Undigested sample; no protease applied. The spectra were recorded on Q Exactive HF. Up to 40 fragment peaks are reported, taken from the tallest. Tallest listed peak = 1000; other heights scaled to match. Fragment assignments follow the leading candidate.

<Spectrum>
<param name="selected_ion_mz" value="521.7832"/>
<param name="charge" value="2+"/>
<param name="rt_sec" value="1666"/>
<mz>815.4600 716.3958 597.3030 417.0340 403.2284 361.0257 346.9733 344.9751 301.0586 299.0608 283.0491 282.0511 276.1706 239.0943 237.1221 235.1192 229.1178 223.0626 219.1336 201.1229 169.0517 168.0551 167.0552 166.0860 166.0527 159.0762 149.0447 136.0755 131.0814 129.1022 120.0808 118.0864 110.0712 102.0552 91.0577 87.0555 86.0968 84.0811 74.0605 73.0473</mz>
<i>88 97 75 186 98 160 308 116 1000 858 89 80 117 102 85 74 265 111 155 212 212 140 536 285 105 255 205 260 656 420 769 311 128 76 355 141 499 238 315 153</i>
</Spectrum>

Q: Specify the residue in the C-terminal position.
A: Valine, V.

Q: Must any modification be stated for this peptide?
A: No modification to report.

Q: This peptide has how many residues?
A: 9 amino acid residues.

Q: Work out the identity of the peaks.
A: 118.0864 [y1 +V]; 219.1336 [y2 +T]; 159.0762 [b2 +SA]; 597.3030 [b5 +FKY]; 201.1229 [y2-H2O]; 131.0814 [a2]; 74.0605 [T immonium]; 84.0811 [K-NH3 immonium]; 86.0968 [L/I immonium]; 87.0555 [N immonium]; 120.0808 [F immonium]; 136.0755 [Y immonium]

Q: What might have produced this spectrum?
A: SAFKYINTV - near certain

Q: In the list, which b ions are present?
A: b2 and b5.

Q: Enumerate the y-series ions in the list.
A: y1 and y2.